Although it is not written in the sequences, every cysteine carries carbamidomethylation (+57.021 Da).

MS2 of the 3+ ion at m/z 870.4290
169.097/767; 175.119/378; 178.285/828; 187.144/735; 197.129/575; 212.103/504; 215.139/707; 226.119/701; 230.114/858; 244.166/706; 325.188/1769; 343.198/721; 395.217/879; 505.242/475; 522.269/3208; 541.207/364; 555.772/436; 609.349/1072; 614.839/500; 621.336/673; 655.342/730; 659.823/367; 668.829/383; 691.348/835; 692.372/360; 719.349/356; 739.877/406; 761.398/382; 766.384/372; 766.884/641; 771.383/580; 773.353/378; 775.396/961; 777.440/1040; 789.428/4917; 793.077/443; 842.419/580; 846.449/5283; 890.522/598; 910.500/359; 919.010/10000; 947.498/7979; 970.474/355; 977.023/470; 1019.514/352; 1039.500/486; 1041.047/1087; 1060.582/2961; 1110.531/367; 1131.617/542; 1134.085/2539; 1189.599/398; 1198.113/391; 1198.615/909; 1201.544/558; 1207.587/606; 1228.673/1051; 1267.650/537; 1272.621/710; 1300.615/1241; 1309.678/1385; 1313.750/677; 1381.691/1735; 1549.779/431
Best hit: RGEWELAQACVPQLQEGQGDIPK
Estimated probability: 90%
Modified residues: only the fixed ones | Formula: C112H177N33O37S | Error: -2.0 ppm | Share of listed intensity explained: 9% | Backbone bonds with an ion: 6 of 22 | Observed mass: 2608.265 Da | Order not shown by the fragments: R1-L6, A9-C10, P12-I21, P22-K23
Peak assignments: {"y2": 244.166, "y12": 1309.678, "y12(2+)": 655.342, "b6": 771.383, "b7": 842.419, "b8": 970.474, "b10": 1201.544, "b11": 1300.615, "a11": 1272.621}

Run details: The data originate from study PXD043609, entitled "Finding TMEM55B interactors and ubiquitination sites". This sample is of Homo sapiens origin. Sample conditions: strain: U2OS; material: cells; genotype: overexpression of TMEM55B-GFP; extract: GFP immunoprecipitation, gel bands. Protease used: trypsin. Acquisition: HCD on Orbitrap Fusion Lumos.